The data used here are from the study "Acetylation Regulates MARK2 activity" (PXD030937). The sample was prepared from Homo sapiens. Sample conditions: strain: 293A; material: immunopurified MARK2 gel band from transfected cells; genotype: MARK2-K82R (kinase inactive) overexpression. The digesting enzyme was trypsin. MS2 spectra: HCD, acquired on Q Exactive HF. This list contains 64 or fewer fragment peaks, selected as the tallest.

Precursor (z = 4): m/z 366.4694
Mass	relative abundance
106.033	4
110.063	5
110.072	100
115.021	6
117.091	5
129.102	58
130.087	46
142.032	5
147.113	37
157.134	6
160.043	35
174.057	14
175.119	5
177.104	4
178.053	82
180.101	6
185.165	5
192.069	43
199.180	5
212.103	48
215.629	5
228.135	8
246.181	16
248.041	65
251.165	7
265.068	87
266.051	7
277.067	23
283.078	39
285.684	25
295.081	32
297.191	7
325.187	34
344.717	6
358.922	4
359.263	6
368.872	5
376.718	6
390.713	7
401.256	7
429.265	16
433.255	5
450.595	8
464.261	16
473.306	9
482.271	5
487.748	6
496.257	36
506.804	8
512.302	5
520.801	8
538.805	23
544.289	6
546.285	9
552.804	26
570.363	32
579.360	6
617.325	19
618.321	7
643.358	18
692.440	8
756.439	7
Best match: (cam)-IMKVLNHPNIVK (0.40); alternatively IMK(cam)VLNHPNIVK (0.20); alternatively IMKVLNH(cam)PNIVK (0.10)
Too few site-determining ions to place the modification firmly.
Peak identities (best match):
| m/z | ion |
|---|---|
| 110.072 | imm. H |
| 129.102 | y1-H2O |
| 130.087 | y1-NH3 |
| 147.113 | y1 |
| 215.629 | b3++ |
| 246.181 | y2 |
| 285.684 | y5++ |
| 325.187 | int PNI |
| 359.263 | y3 |
| 368.872 | b9+++ |
| 464.261 | int VLNH |
| 473.306 | y4 |
| 544.289 | b9-NH3++ |
| 552.804 | b9++ |
| 570.363 | y5 |
| 756.439 | b6 |